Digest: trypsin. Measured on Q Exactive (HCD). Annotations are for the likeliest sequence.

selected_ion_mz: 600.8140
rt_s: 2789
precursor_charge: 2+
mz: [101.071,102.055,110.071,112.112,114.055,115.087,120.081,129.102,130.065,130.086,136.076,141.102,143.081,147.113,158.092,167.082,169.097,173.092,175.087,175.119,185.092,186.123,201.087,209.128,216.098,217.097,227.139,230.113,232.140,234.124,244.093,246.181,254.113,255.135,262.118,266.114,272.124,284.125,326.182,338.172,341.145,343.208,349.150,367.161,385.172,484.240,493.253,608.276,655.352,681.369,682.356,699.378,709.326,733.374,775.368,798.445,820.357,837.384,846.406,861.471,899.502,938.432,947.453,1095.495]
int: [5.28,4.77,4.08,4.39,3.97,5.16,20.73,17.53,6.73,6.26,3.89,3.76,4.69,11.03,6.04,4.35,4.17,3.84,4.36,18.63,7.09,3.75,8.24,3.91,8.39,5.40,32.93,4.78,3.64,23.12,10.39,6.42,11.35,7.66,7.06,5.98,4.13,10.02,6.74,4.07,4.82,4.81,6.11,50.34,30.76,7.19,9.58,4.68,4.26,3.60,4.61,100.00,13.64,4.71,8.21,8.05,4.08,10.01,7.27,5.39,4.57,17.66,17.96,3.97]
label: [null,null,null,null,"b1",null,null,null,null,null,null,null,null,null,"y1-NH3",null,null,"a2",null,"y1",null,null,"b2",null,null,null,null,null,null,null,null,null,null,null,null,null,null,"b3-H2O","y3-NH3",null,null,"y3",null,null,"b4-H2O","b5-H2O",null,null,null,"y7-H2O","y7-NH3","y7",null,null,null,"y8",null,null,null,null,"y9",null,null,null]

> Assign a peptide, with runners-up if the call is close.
{"[Acetyl]-ASTTVPSATPAR": "confident, 99%"}

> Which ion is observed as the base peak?
What appears at m/z 699.378 is y7, namely the last 7 residues (PSATPAR), charge 1+.

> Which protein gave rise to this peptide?
Reticulon-like protein (D9Q98_000709, A0A9D4TYJ8), residues 2 to 13.

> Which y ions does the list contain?
y1, y3, y7, y8 and y9.